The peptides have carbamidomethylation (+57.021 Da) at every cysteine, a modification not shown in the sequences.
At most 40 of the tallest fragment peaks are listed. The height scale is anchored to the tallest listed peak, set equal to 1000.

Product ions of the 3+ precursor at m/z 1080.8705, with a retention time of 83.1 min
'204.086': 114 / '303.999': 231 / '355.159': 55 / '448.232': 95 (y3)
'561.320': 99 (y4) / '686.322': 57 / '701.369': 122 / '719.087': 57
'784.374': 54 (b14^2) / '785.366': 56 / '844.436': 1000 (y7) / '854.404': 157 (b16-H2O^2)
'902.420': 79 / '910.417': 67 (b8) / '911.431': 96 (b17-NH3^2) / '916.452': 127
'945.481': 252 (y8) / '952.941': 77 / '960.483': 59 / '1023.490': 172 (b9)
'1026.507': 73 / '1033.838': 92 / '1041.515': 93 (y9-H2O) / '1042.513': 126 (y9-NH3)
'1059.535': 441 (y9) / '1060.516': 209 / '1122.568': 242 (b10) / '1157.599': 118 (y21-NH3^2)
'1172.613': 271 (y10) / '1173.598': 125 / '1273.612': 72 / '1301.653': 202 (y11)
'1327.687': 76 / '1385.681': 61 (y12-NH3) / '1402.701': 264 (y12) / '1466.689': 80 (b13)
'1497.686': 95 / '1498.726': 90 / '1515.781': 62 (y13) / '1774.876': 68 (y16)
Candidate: VM(ox)PHTEAQIVNTETGTLTELNTPGELCIR [near certain]
Formula: C136H226N38O49S2
Calculated mass: 3239.5802 Da
Error: +2.9 ppm
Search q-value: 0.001
Protein's organism: Bos taurus
Precursor neutral mass: 3239.590 Da
Order taken from the database: V1-Q8, N11-E13, G15-T16, P23-E25, C27-R29

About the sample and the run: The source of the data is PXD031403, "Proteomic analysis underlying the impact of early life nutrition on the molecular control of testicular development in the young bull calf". The sample under study is from Bos taurus. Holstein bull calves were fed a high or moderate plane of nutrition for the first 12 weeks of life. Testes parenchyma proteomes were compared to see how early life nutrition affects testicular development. Recorded for this sample: material: testes parenchyma. The proteins had been digested by trypsin. MS/MS on Q Exactive, fragmentation by HCD.